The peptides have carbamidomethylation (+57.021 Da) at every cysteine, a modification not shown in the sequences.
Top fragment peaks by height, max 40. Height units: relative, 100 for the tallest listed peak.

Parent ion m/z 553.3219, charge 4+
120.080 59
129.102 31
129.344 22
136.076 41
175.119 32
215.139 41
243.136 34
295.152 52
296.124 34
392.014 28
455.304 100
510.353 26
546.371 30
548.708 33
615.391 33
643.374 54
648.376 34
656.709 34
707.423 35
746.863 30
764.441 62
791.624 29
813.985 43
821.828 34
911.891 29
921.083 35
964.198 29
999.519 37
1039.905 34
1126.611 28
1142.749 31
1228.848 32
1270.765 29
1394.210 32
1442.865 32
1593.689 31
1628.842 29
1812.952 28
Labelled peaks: y8++ (455.304) | y13++ (764.441) | F immonium (120.080) | y11++ (643.374) | y14++ (813.985) | a2 (215.139) | y12++ (707.423) | b2 (243.136) | y17+++ (656.709) | y1 (175.119)
Peptide call: ELLEVVNKNFDLRPGVIVR
How sure: highly likely, 90%
Not ruled out: nothing close
Modifications: none
Precursor error: +0.1 ppm
Intensity explained: 36%
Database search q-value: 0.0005
From protein: S-adenosylmethionine synthase isoform type-1 (Mat1a, Q91X83)
Precursor neutral mass: 2209.258 Da
Residues whose order the peaks leave open: E1-L2, L3-V5, N9-D11, L12-V18

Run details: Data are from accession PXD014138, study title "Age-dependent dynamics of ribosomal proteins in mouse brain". Organism(s): Mus musculus. Conditions of this sample: strain: CD-1 IGS. Protein cleavage by trypsin. Tandem mass spectra were obtained on Orbitrap Fusion.